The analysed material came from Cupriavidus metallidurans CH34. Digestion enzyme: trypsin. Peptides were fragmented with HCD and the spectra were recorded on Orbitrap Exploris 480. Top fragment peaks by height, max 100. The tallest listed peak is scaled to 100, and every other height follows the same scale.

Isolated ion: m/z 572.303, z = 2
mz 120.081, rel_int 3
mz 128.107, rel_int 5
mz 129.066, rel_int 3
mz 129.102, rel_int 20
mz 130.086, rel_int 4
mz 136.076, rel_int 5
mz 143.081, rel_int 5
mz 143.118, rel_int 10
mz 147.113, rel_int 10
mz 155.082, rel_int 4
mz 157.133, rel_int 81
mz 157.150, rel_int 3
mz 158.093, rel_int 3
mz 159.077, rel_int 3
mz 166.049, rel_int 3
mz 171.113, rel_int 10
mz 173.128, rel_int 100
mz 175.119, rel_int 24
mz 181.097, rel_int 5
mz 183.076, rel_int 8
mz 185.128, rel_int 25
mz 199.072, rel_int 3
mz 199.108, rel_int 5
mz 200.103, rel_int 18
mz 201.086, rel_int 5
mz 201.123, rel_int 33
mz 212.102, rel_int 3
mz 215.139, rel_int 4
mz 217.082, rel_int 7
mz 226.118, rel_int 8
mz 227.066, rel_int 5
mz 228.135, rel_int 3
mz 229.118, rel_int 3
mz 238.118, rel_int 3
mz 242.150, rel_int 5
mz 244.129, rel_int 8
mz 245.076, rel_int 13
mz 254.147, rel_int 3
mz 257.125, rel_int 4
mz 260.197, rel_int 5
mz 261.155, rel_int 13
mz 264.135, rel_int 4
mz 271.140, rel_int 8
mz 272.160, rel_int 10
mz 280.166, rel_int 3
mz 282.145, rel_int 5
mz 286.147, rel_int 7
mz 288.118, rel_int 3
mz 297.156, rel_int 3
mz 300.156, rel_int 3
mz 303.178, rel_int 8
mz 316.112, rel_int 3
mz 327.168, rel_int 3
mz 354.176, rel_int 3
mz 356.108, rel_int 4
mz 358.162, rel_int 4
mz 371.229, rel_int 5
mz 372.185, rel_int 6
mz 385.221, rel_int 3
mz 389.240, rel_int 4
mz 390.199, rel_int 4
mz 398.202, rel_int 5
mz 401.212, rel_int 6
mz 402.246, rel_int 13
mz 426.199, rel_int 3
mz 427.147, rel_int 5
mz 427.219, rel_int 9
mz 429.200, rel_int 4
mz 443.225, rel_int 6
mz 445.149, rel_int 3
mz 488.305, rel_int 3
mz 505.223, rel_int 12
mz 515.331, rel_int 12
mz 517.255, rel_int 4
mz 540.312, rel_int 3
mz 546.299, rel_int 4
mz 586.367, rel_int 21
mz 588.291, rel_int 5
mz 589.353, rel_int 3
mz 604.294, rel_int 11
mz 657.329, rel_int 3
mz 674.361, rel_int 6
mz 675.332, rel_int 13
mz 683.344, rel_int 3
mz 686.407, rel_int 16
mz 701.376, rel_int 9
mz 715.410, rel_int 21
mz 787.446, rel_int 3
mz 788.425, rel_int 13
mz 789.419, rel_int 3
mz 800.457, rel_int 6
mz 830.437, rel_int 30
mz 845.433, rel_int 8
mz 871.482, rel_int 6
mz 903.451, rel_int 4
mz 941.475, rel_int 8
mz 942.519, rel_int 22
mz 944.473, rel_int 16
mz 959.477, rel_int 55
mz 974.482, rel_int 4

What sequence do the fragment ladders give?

The 2+ precursor ion, m/z 572.303, has neutral mass 1142.591 Da.

Beginning at water plus a proton (19.018), read the y ions from the C-terminus:
y1 175.119: +156.101 = R
y2 303.178: +128.059 = Q
y3 402.246: +99.068 = V
y4 515.331: +113.085 = L/I
y5 586.367: +71.036 = A
y6 715.410: +129.043 = E
y7 830.437: +115.027 = D
y8 959.477: +129.040 = E
The whole peptide (MH+) lies 184.12 above the last y ion, matching a gap, perhaps A + L/I

Beginning at a proton (1.007), read the b ions from the N-terminus:
b2 185.128: +184.121 = a gap, perhaps A + L/I
b4 429.200: +244.072 = a gap, perhaps D + E, or M(+15.99) + P

These steps get as far as (184.121 Da)EDEALVQR, leaving the gaps open. L is written for L/I.

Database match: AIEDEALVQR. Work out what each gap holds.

- AI: calculated 184.121, observed 184.121
Whole peptide: calculated 1142.593 Da, measured 1142.591.

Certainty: 99%
Identified fragments: y1 at 175.119; y2 at 303.178; y3 at 402.246; y4 at 515.331; y5 at 586.367; y6 at 715.410; y7 at 830.437; y8 at 959.477; b2 at 185.128; b4 at 429.200; y1-NH3 at 158.093; y2-NH3 at 286.147; y3-NH3 at 385.221; y8-H2O at 941.475; a2 at 157.133; int. DEA at 316.112; int. IED at 358.162
Further peaks fit a co-eluting peptide: AQAATPTTEGLAVDENK [z=3] - y1 at 147.113; b2 at 200.103; y2 at 261.155; b3 at 271.140; y3 at 390.199; b5 at 443.225; y4 at 505.223; y5 at 604.294; y6 at 675.332; y8 at 845.433; y9 at 974.482